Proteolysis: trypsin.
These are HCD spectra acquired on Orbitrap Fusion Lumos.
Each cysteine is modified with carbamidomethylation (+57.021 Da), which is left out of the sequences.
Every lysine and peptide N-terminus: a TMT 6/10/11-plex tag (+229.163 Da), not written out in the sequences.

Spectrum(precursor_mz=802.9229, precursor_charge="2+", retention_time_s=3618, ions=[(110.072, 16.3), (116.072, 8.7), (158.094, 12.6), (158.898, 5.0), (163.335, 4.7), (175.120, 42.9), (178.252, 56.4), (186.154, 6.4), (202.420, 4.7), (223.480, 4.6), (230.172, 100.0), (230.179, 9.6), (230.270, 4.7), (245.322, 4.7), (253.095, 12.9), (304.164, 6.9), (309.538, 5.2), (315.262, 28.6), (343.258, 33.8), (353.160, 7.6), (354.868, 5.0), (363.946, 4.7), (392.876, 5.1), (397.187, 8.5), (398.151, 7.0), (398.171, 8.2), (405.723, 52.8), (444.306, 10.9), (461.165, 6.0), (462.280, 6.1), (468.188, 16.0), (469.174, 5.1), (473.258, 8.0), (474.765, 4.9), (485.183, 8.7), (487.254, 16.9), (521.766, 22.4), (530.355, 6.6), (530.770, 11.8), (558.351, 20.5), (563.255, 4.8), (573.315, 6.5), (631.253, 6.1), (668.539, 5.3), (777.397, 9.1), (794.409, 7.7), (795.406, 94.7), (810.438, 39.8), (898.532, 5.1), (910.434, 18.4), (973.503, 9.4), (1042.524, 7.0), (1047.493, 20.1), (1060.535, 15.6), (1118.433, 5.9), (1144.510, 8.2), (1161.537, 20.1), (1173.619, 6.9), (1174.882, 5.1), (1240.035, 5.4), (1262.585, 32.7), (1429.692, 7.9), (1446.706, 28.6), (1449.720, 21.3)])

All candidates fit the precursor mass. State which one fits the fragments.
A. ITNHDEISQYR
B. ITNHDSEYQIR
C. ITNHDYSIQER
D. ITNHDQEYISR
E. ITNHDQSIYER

Pick C, ITNHDYSIQER. b and y ions matched to peaks: 11 for A, 11 for B, 17 for C, 11 for D and 12 for E.

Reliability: high
Identified fragments: 230.172 whole tag, 795.406 y6, 405.723 b5++, 175.120 y1, 810.438 b5, 343.258 b1, 1262.585 y10, 315.262 a1, 521.766 b7-H2O++, 558.351 b3, 1047.493 y8, 1161.537 y9, 910.434 y7, 487.254 b6++, 110.072 immonium H, 468.188 int. TNHD, 1060.535 b7, 253.095 int. HD, 158.094 y1-NH3, 530.770 b7++, 444.306 b2, 973.503 b6, 777.397 y6-H2O, 1144.510 y9-NH3, 794.409 p-NH3++, 353.160 int. TNH, 1042.524 b7-H2O, 304.164 y2, 1173.619 b8, 530.355 a3